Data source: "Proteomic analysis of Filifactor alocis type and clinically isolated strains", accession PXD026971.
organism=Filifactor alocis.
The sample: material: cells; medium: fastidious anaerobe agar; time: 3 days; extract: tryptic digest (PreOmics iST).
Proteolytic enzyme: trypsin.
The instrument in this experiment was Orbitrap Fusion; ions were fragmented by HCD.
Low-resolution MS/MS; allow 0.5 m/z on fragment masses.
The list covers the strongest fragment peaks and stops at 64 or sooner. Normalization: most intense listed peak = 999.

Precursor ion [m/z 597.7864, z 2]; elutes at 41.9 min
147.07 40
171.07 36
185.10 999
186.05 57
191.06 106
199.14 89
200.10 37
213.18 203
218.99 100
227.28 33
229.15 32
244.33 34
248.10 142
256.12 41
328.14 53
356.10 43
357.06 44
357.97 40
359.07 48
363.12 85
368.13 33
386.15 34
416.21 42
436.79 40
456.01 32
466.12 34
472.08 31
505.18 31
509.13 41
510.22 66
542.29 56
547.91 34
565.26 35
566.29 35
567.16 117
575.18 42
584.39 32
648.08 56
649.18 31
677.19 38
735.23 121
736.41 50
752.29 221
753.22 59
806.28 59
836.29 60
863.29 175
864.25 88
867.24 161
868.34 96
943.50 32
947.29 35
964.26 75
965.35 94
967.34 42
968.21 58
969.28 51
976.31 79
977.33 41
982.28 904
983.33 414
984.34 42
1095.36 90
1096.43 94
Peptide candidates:
  VIDDGQGFDTK: 0.99
Modifications: none
Elemental formula: C51H79N13O20
Monoisotopic mass: 1193.5564 Da
Precursor error: +1.5 ppm
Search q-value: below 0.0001
Order not shown by the fragments: G5-Q6
Peaks accounted for:
147.07 40 y(1)
171.07 36 unassigned
185.10 999 a(2)
186.05 57 unassigned
191.06 106 unassigned
199.14 89 unassigned
200.10 37 unassigned
213.18 203 b(2)
218.99 100 unassigned
227.28 33 unassigned
229.15 32 unassigned
244.33 34 unassigned
248.10 142 y(2)
256.12 41 unassigned
328.14 53 b(3)
356.10 43 unassigned
357.06 44 unassigned
357.97 40 unassigned
359.07 48 unassigned
363.12 85 y(3)
368.13 33 unassigned
386.15 34 unassigned
416.21 42 unassigned
436.79 40 unassigned
456.01 32 unassigned
466.12 34 unassigned
472.08 31 unassigned
505.18 31 unassigned
509.13 41 unassigned
510.22 66 y(4)
542.29 56 unassigned
547.91 34 unassigned
565.26 35 unassigned
566.29 35 unassigned
567.16 117 y(5)
575.18 42 unassigned
584.39 32 unassigned
648.08 56 unassigned
649.18 31 unassigned
677.19 38 y(6)-H2O
735.23 121 y(7)-NH3
736.41 50 y(7)-NH3 M+1
752.29 221 y(7)
753.22 59 y(7) M+1
806.28 59 unassigned
836.29 60 unassigned
863.29 175 unassigned
864.25 88 unassigned
867.24 161 y(8)
868.34 96 y(8) M+1
943.50 32 unassigned
947.29 35 b(9)
964.26 75 y(9)-H2O
965.35 94 y(9)-NH3
967.34 42 unassigned
968.21 58 unassigned
969.28 51 unassigned
976.31 79 unassigned
977.33 41 unassigned
982.28 904 y(9)
983.33 414 y(9) M+1
984.34 42 unassigned
1095.36 90 y(10)
1096.43 94 unassigned